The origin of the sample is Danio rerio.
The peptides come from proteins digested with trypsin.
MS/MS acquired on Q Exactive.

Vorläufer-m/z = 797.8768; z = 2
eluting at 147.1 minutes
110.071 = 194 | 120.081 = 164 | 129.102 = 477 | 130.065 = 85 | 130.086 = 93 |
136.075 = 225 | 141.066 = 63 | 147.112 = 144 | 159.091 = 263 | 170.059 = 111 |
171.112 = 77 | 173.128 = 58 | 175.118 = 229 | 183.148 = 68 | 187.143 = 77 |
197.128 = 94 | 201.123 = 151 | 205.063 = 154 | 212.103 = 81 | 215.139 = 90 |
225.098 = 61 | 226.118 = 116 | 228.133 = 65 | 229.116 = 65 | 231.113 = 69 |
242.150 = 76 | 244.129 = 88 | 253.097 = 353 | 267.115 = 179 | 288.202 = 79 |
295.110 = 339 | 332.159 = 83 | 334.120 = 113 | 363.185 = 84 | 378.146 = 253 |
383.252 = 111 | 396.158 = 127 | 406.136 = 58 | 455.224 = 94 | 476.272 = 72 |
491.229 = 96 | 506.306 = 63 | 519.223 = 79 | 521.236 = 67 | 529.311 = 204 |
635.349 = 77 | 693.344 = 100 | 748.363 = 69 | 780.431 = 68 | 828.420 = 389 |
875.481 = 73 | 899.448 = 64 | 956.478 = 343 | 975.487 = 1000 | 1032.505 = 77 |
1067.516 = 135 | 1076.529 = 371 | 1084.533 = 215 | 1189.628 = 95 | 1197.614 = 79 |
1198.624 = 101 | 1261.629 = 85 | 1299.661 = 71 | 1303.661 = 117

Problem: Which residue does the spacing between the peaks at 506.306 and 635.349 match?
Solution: The distance between the peaks is 129.043, which fits the residue mass of glutamate (E), 129.043.

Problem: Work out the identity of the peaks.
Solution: y1+ +R (175.118) | y2+ +L (288.202) | y4+ +AF (506.306) | y5+ +E (635.349) | y8+ +PNE (975.487) | y9+ +T (1076.529) | y10+ +L (1189.628) | y11+ +N (1303.661) | b2+ +M(+15.99)G (205.063) | b4+ +SN (406.136) | b5+ +L (519.223) | b2-CH4SO+ (141.066) | b5-CH4SO+ (455.224) | a4+ (378.146) | a5+ (491.229) | imm. F (120.081)

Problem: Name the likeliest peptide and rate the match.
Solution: M(+15.99)GSNLTPNEEAFLR
How sure: 99%

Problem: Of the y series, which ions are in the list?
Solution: y1, y2, y4, y5, y8, y9, y10 and y11.